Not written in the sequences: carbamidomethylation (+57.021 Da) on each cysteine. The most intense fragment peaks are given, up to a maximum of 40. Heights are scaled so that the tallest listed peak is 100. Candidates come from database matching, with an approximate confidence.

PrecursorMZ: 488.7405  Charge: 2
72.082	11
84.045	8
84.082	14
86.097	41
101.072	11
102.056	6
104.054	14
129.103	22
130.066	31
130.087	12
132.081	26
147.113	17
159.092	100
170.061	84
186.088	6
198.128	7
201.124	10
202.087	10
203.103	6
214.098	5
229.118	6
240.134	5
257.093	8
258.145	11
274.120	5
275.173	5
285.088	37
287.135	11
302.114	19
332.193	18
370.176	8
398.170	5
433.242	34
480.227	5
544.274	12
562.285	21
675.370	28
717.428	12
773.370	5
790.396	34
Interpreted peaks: y1 147.113, y2 275.173, y3 332.193, y4 433.242, y5 562.285, y6 675.370, y7 790.396, b2 302.114, y1-H2O 129.103, y1-NH3 130.087, y2-NH3 258.145, y5-H2O 544.274, y7-NH3 773.370, a2 274.120, parent-NH3++ 480.227, GQ internal 186.088, DI-CO internal 201.124, DI internal 229.118, TGQ internal 287.135, imm(E-H2O) 84.045, imm(K-NH3) 84.082, imm(L/I) 86.097, imm(Q) 101.072, imm(E) 102.056, imm(W) 159.092
Putative IDs:
#1 WDIETGQK (99%)
Modifications: none | Molecular formula: C43H65N11O15 | Share of listed intensity explained: 63% | Protein's organism: Gibberella zeae | Neutral mass: 975.466 Da | Stretches of unproven order: none

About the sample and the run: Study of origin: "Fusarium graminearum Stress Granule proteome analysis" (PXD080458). Origin (species): Fusarium graminearum. Experimental condition: extract: stress granule-enriched fraction. Proteins were cut into peptides with trypsin. Instrument = Q Exactive.